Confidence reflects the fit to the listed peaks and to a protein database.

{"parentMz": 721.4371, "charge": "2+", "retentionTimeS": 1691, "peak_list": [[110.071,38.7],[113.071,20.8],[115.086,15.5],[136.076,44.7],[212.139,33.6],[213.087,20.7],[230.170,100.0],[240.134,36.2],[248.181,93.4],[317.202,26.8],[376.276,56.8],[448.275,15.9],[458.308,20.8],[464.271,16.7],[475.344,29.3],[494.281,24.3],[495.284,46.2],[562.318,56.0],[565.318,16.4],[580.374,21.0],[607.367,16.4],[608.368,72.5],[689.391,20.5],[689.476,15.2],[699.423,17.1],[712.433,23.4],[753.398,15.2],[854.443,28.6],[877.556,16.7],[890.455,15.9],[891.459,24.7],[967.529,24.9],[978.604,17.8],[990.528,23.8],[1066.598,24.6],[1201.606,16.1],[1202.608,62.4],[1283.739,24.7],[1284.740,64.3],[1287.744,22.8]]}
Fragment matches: cleaved tag 230.170, y1 376.276, y2 475.344, b6 854.443, b1 317.202, b7 967.529, b8 1066.598, precursor-18^2 712.433, y7 978.604, b2 464.271, y6 877.556, b3 565.318, b5 753.398, y4 689.476
Potential peptides:
- (+229.16)-SFTSTTIVK(+229.16)	0.99
Modifications: a TMT 6/10/11-plex tag on the N-terminus and a TMT 6/10/11-plex tag on K9 | Molecular formula: C60[13C]8H114N12[15N]2O19 | Precursor mass error: +0.2 ppm | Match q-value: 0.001 | Residues the ladder does not order: S4-T5

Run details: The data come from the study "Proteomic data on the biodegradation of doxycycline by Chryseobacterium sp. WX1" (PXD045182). The biological material was derived from Chryseobacterium sp. P567. Sample details: strain: WX1; material: cells; time: 24 h; medium: doxycycline degradation medium. Cleaved with trypsin. Recorded with HCD fragmentation (instrument: Orbitrap Exploris 480).